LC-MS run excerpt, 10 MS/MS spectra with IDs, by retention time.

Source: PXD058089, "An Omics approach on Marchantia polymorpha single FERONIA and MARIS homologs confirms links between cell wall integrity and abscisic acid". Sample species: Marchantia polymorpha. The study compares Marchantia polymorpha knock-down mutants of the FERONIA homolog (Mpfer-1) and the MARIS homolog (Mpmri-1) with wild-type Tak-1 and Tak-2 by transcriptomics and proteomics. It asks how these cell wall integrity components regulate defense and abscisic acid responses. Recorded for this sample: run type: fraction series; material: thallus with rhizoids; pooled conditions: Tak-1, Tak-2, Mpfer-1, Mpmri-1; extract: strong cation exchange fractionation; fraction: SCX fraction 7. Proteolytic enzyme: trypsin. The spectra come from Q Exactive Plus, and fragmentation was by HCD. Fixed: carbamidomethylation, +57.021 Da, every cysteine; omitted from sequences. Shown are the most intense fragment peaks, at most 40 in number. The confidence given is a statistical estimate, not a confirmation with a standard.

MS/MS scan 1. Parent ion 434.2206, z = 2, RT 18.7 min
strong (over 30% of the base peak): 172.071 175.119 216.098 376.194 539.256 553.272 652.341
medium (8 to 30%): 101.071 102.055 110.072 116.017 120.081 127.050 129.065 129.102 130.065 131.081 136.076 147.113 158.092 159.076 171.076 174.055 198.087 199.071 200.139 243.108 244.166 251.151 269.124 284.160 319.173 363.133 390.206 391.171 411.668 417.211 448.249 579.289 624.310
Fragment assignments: y1 +R (175.119), y3 +GS (319.173), y4 +G (376.194), y5 +Y (539.256), y6 +I (652.341), b2 +TN (216.098), y1-NH3 (158.092), b2-H2O (198.087), b2-NH3 (199.071), Imm-Y (136.076)
Likeliest peptide: TNIYGGSR
Confidence in the match: 0.99
Competing matches: none found
PTMs: none; Error: +2.3 ppm

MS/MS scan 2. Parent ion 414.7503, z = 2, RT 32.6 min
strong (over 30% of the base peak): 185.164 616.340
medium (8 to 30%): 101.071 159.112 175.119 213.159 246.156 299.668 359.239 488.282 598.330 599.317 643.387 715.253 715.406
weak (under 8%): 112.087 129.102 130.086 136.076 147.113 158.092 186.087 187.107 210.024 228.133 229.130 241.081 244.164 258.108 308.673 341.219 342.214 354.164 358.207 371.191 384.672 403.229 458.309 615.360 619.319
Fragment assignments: y1 +R (175.119), y2 +A (246.156), y3 +L (359.239), y4 +E (488.282), y5 +Q (616.340), y5++ (308.673), y6 +V (715.406), y6++ (358.207), b2 +LV (213.159), b3 +Q (341.219), y1-NH3 (158.092), y2-NH3 (229.130), y3-NH3 (342.214), y5-H2O (598.330), y5-NH3 (599.317), y5-H2O++ (299.668), a2 (185.164), internal VQ (228.133), internal QE (258.108), internal QEL (371.191), Imm-Q (101.071), Imm-R-NH3 (112.087)
Likeliest peptide: LVQELAR
Confidence in the match: 0.99
Competing matches: none found
PTMs: none; Error: -0.5 ppm; Species: Marchantia polymorpha

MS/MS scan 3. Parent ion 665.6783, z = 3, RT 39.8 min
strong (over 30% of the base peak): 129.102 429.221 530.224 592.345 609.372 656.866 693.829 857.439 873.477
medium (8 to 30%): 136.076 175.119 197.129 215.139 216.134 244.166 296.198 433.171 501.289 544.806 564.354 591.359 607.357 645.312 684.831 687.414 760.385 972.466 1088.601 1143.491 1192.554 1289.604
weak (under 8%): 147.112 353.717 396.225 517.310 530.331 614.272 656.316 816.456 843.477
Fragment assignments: y1 +K (147.112), y2 +P (244.166), y5 +ASK (530.331), y7 +DD (760.385), y8 +P (857.439), y8++ (429.221), y9 +D (972.466), y11 +GY (1192.554), y12 +P (1289.604), y12++ (645.312), y13++ +P (693.829), b6 (609.372), b7++ +P (353.717), y1-H2O (129.102), y13-H2O++ (684.831), b6-H2O (591.359), b6-NH3 (592.345), b9-NH3 (843.477), internal PV (197.129), internal SK (216.134), internal PVV (296.198), internal PGYD (433.171), internal PPGYD (530.224), Imm-Y (136.076)
Likeliest peptide: QGKPVVPPGYDPDDASKPK
Confidence in the match: 0.99
Competing matches: none found
PTMs: none; Error: +1.1 ppm; Species: Marchantia polymorpha
Probably co-isolated: ELSKGEAVTAGLR (2+, m/z 665.87): y1 (175.119), y5 (517.310), y7 (687.414), y8 (816.456), y9 (873.477), y11 (1088.601)

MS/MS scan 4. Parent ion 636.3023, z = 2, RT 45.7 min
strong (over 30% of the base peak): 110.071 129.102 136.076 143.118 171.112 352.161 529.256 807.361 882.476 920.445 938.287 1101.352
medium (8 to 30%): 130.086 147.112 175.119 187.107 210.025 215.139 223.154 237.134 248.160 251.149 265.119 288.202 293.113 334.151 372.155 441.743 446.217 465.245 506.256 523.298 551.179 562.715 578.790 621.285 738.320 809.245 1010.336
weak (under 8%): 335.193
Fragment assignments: y1 +K (147.112), y2 +T (248.160), y3 +S (335.193), y5 +GN (506.256), y6 +D (621.285), y7 +W (807.361), y8 +I (920.445), y9++ +H (529.256), y10++ +V (578.790), b3 +DVH (352.161), b4 +I (465.245), y1-H2O (129.102), y1-NH3 (130.086), b3-H2O (334.151), a2 (187.107), internal HI-CO (223.154), internal VH (237.134), internal HI (251.149), Imm-H (110.071)
Likeliest peptide: DVHIWDGNSTK
Confidence in the match: 0.99
Competing matches: none found
PTMs: none; Error: -3.3 ppm; Species: Marchantia polymorpha

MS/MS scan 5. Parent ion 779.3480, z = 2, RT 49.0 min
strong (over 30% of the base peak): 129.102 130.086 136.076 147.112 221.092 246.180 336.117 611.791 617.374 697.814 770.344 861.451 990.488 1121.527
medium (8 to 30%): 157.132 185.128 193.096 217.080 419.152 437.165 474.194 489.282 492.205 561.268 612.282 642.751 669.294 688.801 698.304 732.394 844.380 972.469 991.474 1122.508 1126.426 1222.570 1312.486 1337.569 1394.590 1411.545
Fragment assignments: y1 +K (147.112), y2 +V (246.180), y4 +GW (489.282), y5 +K (617.374), y6 +D (732.394), y7 +E (861.451), y8 +E (990.488), y9 +M (1121.527), y9++ (561.268), y10 +T (1222.570), y10++ (611.791), y11++ +D (669.294), y12++ +G (697.814), b2 +YG (221.092), b3 +D (336.117), b4 +T (437.165), b10 (1126.426), y1-H2O (129.102), y1-NH3 (130.086), y8-H2O (972.469), y12-H2O++ (688.801), b4-H2O (419.152), a2 (193.096), parent-H2O++ (770.344), internal DT (217.080), Imm-Y (136.076)
Likeliest peptide: YGDTMEEDKGWVK
Confidence in the match: 0.99
Competing matches: none found
PTMs: none; Error: -0.2 ppm

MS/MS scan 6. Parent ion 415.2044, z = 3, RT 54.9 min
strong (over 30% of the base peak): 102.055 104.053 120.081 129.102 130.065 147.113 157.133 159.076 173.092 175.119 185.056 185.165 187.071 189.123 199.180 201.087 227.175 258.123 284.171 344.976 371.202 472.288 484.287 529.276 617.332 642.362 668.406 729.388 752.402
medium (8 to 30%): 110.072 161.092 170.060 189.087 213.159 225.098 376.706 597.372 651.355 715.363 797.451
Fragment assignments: y1 +K (147.113), y2 +H (284.171), y3 +S (371.202), y4 +L (484.287), y5 +I (597.372), y6 +A (668.406), y7 +E (797.451), y1-H2O (129.102), Imm-E (102.055), Imm-M (104.053), Imm-H (110.072)
Likeliest peptide: MDAEEAILSHK
Confidence in the match: 0.99
Competing matches: none found
PTMs: none; Error: -0.1 ppm

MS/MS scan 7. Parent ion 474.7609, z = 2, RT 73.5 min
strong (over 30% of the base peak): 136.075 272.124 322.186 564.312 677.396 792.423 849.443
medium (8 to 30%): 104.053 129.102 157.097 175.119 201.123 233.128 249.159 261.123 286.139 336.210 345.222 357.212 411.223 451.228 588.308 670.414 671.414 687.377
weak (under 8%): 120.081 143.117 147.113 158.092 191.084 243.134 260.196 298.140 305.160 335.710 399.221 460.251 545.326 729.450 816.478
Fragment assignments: y1 +R (175.119), y2 +F (322.186), y3 +E (451.228), y4 +L (564.312), y5 +I (677.396), y6 +D (792.423), y7 +G (849.443), b2 +VG (157.097), b3 +D (272.124), y1-NH3 (158.092), y2-NH3 (305.160), a2 (129.102), internal LE (243.134), internal GDI (286.139), internal GDIL (399.221), Imm-F (120.081)
Likeliest peptide: VGDILEFR
Confidence in the match: 0.99
Competing matches: none found
PTMs: none; Error: -0.4 ppm; Species: Marchantia polymorpha

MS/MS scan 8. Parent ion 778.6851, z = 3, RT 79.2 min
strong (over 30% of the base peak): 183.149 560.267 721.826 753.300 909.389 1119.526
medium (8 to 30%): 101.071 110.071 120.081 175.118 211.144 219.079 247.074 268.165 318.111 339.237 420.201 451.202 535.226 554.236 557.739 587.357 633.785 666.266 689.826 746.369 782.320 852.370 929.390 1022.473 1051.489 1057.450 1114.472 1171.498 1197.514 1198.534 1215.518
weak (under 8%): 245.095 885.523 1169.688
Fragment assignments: y1 +R (175.118), y3 +NM (420.201), y4 +D (535.226), y5 +M (666.266), y6 +S (753.300), y7 +V (852.370), y8 +G (909.389), y9 +I (1022.473), y10 +P (1119.526), y10++ (560.267), b2 +DM (247.074), b3 +A (318.111), b5 +VH (554.236), b8 +GGN (782.320), b9 +F (929.390), b10 +Q (1057.450), b11 +G (1114.472), b11++ (557.739), b12 +T (1215.518), b12-H2O (1197.514), a2 (219.079), internal PI-CO (183.149), internal PI (211.144), internal PIG (268.165), Imm-Q (101.071), Imm-H (110.071), Imm-F (120.081)
Likeliest peptide: DMAVHGGNFQGTPIGVSMDNMR
Confidence in the match: 0.99
Competing matches: none found
PTMs: none; Error: -0.7 ppm

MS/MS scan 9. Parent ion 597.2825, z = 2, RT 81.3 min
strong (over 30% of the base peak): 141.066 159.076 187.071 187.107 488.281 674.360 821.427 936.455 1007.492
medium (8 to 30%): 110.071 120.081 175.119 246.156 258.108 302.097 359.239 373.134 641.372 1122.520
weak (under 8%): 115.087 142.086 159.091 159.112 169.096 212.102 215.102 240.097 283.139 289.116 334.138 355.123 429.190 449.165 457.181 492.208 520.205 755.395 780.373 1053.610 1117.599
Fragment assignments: y1 +R (175.119), y2 +A (246.156), y3 +L (359.239), y4 +E (488.281), y5 +W (674.360), y6 +F (821.427), y7 +D (936.455), y8 +A (1007.492), y9 +D (1122.520), b2 +AD (187.071), b3 +A (258.108), b4 +D (373.134), b5 +F (520.205), b3-H2O (240.097), b4-H2O (355.123), a2 (159.076), a5 (492.208), internal DAD (302.097), internal ADF (334.138), internal DADF (449.165), Imm-F (120.081), Imm-W (159.091)
Likeliest peptide: ADADFWELAR
Confidence in the match: 0.99
Competing matches: none found
PTMs: none; Error: -0.7 ppm; Species: Marchantia polymorpha

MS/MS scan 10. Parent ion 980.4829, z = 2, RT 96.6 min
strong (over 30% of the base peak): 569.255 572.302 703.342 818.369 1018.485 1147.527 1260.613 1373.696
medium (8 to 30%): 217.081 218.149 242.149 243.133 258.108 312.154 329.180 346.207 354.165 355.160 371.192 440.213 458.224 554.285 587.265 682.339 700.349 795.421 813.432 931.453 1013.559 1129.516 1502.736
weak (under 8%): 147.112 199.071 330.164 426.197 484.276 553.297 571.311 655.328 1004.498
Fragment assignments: y1 +K (147.112), y2 +A (218.149), y3 +Q (346.207), y5 +PE (572.302), y6 +M (703.342), y7 +D (818.369), y8 +L (931.453), y9 +S (1018.485), y10 +E (1147.527), y11 +I (1260.613), y12 +L (1373.696), y13 +E (1502.736), b2 +ES (217.081), b3 +L (330.164), b4 +Q (458.224), b5 +E (587.265), b6 +L (700.349), b7 +I (813.432), y3-NH3 (329.180), y10-H2O (1129.516), b2-H2O (199.071), b3-H2O (312.154), b4-H2O (440.213), b5-H2O (569.255), b6-H2O (682.339), b7-H2O (795.421), internal LQ (242.149), internal EL (243.133), internal QE (258.108), internal PEQ (355.160), internal LQE (371.192), internal PEQA (426.197), internal LQEL (484.276)
Likeliest peptide: ESLQELIESLDMPEQAK
Confidence in the match: 0.99
Competing matches: none found
PTMs: none; Error: +0.3 ppm; Species: Marchantia polymorpha